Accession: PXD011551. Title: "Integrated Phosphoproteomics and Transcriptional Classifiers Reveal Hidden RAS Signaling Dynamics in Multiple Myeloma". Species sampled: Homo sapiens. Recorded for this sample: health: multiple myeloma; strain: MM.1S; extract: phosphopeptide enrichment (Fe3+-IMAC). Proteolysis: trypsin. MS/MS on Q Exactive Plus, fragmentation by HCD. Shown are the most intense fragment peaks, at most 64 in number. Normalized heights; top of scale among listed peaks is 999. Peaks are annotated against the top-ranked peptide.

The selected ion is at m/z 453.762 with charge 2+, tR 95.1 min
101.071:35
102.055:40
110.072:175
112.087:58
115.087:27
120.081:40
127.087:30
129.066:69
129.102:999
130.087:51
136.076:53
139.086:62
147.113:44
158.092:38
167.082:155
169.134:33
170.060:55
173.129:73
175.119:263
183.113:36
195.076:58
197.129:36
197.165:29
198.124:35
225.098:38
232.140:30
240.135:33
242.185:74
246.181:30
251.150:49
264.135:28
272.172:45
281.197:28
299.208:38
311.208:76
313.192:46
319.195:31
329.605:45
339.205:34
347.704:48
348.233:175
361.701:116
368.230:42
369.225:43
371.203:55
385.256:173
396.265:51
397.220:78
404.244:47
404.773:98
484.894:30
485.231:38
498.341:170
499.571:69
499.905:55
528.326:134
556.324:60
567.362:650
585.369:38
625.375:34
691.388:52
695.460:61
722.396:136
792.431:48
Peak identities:
175.119,y1
385.256,y3
498.341,y4
397.220,y6++
242.185,b2
158.092,y1-NH3
368.230,y3-NH3
567.362,y5-H3PO4
695.460,y6-H3PO4
348.233,y6-H3PO4++
311.208,b3-H3PO4
404.773,prec-H3PO4++
112.087,imm R-NH3
Putative IDs:
- LKS(+79.97)LPLR - confident
Theoretical neutral mass: 905.5100 Da | From protein: G patch domain-containing protein 1 (GPATCH1, Q9BRR8) | Protein positions: 923-929 | Precursor neutral mass: 905.509 Da | Order not shown by the fragments: P5-L6